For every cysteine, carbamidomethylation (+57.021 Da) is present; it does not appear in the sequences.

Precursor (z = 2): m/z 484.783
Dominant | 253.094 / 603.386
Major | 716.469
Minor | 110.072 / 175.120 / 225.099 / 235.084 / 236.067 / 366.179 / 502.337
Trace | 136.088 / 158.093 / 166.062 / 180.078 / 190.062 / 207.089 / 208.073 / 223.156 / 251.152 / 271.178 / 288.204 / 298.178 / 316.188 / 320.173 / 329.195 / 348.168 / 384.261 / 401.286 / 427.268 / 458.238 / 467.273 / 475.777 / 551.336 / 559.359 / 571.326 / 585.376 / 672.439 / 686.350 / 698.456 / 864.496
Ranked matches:
1. DHITTLLR - 99%
Mods: none
Chemical formula: C42H73N13O13
Matched intensity: 85%
Cleavages seen: 7 of 7
Protein match: Phenylethanolamine N-methyltransferase (PNMT, P11086)
Location: 199-206
Measured neutral mass: 967.551 Da
Residues whose order the peaks leave open: none
Annotation:
175.120,y_1 +R
288.204,y_2 +L
401.286,y_3 +L
502.337,y_4 +T
603.386,y_5 +T
716.469,y_6 +I
427.268,y_7++ +H
253.094,b_2 +DH
366.179,b_3 +I
158.093,y_1-NH3
271.178,y_2-NH3
384.261,y_3-NH3
585.376,y_5-H2O
698.456,y_6-H2O
235.084,b_2-H2O
348.168,b_3-H2O
225.099,a_2
475.777,precursor-H2O++
223.156,internal HI-CO
251.152,internal HI
298.178,internal ITT-H2O
316.188,internal ITT
110.072,immonium H

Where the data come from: The sample comes from Homo sapiens. For these spectra the fragmentation method was HCD.